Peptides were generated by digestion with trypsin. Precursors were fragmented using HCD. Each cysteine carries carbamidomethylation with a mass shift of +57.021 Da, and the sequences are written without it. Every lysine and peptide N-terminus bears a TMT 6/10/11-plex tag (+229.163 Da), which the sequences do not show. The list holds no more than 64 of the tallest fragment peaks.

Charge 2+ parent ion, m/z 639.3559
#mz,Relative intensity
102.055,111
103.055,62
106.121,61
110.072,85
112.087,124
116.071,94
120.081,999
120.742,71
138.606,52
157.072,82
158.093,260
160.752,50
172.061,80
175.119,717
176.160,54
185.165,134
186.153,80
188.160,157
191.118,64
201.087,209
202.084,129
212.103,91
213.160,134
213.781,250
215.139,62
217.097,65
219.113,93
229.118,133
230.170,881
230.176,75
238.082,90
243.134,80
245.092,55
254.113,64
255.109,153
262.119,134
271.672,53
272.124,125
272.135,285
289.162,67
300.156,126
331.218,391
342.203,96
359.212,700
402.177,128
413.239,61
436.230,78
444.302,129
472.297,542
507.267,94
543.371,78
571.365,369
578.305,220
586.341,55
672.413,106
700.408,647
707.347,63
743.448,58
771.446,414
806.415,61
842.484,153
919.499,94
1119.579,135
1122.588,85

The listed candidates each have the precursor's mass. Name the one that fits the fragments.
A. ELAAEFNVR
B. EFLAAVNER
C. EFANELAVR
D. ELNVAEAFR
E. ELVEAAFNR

E, i.e. ELVEAAFNR. Matched b and y fragment ions: 5 for A, 3 for B, 3 for C, 6 for D and 14 for E.

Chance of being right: 99%
Peak assignments: [(102.055, "imm E"), (112.087, "imm R-NH3"), (120.081, "imm F"), (158.093, "y1-NH3+"), (175.119, "y1+"), (185.165, "internal-LV-CO"), (191.118, "internal-AF-CO"), (201.087, "internal-EA"), (213.160, "internal-LV"), (219.113, "internal-AF"), (229.118, "internal-VE"), (230.170, "tag ion"), (254.113, "internal-EAA-H2O"), (262.119, "internal-FN"), (272.124, "internal-EAA"), (272.135, "y2-NH3+"), (289.162, "y2+"), (300.156, "internal-VEA"), (331.218, "a1+"), (342.203, "internal-LVE"), (359.212, "b1+"), (413.239, "internal-LVEA"), (436.230, "y3+"), (444.302, "a2+"), (472.297, "b2+"), (507.267, "y4+"), (543.371, "a3+"), (571.365, "b3+"), (578.305, "y5+"), (672.413, "a4+"), (700.408, "b4+"), (707.347, "y6+"), (743.448, "a5+"), (771.446, "b5+"), (806.415, "y7+"), (842.484, "b6+"), (919.499, "y8+")]